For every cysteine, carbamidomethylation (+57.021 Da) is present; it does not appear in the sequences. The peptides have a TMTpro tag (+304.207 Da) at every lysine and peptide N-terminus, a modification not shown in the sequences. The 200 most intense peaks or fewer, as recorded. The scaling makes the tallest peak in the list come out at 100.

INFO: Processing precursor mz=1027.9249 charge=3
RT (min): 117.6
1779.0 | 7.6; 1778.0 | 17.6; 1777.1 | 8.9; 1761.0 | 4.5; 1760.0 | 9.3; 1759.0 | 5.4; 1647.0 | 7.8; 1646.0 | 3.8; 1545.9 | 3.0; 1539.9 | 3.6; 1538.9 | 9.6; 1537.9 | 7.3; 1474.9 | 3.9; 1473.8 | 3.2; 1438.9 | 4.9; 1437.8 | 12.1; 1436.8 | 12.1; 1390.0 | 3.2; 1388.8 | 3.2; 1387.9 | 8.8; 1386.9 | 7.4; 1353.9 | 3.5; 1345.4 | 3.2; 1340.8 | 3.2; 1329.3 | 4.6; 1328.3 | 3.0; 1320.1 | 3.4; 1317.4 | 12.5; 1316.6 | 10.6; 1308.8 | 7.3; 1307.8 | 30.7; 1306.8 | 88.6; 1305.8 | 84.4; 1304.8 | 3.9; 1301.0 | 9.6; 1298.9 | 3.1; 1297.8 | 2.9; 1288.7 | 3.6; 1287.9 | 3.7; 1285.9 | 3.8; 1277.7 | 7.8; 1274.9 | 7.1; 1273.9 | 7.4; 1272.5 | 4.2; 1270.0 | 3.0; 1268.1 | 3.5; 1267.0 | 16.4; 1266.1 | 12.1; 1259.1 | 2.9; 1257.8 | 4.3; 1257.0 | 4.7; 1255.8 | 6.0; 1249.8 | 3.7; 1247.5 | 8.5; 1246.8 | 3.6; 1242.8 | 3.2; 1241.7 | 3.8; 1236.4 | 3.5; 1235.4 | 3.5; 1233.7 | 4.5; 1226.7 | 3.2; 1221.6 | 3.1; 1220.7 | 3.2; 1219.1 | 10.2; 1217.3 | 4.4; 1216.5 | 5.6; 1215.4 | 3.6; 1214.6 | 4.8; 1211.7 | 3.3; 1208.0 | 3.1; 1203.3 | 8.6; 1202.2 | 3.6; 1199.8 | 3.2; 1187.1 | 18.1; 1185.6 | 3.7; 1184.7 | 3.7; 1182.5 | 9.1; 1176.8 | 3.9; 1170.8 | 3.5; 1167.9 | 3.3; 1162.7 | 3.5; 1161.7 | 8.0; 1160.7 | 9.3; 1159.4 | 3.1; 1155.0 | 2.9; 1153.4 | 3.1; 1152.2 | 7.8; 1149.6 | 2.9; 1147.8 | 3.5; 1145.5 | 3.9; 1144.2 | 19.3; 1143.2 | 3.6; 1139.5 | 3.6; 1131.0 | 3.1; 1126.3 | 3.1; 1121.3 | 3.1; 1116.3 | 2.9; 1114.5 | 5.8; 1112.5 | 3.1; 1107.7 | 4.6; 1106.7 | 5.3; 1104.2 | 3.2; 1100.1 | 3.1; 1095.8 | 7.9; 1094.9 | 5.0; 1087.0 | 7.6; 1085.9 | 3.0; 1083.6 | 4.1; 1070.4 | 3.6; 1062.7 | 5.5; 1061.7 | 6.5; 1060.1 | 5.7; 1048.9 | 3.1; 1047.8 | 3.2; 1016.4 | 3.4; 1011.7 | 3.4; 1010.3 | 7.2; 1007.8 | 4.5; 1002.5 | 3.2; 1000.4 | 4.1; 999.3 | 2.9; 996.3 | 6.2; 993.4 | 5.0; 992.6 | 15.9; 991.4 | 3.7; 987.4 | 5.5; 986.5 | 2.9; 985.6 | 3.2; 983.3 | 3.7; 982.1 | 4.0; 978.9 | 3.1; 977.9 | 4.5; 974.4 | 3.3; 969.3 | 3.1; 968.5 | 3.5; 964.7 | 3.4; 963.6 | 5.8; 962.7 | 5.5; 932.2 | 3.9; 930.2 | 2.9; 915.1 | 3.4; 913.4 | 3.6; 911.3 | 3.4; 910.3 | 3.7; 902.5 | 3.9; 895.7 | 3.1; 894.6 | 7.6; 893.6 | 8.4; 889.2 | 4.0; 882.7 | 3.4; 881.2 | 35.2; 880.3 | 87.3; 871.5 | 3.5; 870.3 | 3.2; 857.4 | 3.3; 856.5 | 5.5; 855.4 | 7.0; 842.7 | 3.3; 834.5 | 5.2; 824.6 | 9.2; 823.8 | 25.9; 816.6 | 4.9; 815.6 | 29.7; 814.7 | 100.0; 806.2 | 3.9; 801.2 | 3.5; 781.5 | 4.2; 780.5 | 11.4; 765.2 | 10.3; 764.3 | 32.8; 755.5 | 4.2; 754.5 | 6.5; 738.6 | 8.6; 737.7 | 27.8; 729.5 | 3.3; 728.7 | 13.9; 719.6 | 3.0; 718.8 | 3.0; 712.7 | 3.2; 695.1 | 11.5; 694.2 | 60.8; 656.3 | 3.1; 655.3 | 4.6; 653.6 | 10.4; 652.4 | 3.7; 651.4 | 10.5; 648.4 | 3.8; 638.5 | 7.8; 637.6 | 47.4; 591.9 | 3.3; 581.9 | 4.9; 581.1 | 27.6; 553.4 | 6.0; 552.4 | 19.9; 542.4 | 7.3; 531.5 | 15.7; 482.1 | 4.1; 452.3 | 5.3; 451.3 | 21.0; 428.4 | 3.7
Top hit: LN(+0.98)TSIQVVLLSATMPTDVLEVTK (85%); alternatively LNTSIQ(+0.98)VVLLSATMPTDVLEVTK (10%)
The doubt is over which residue is modified.
Theoretical neutral mass: 3080.7540 Da
Mass error: -0.4 ppm
Bond coverage: 16 of 22
Protein match: Eukaryotic initiation factor 4A-II (EIF4A2, Q14240)
Order taken from the database: L1-I5, P15-D17
Matched peaks (top candidate): 814.7: b13-18^2+, 880.3: b14-18^2+, 1305.8: y9, 694.2: b10^2+, 637.6: b9^2+, 764.3: b12-18^2+, 737.7: b11^2+, 581.1: b8^2+, 823.8: b13^2+, 451.3: y1, 552.4: y2, 992.6: y6, 531.5: b7^2+, 728.7: b11-18^2+, 1436.8: y10, 1437.8: y10 isotope, 1266.1: b21^2+ or y21-18^2+, 780.5: y4, 1316.6: b22^2+, 651.4: y3, 653.6: y9^2+, 1760.0: b14-17, 1160.7: b8, 1777.1: b14, 893.6: y5, 1161.7: b8 isotope, 1386.9: b10, 1537.9: y11, 1061.7: b7, 553.4: y2 isotope, 1062.7: b7 isotope, 962.7: b6, 452.3: y1 isotope, 834.5: b5, 993.4: y6 isotope, 1761.0: b14-17 isotope, 781.5: y4 isotope, 1646.0: b13, 652.4: y3 isotope, 1473.8: b11

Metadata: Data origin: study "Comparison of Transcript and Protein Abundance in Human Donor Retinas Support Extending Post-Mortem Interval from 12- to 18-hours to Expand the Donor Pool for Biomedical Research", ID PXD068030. Sample origin: Homo sapiens. Proteins were digested with trypsin. Instrument: Orbitrap Eclipse, CID. Fragments were measured at unit resolution, so match them within 0.5 m/z.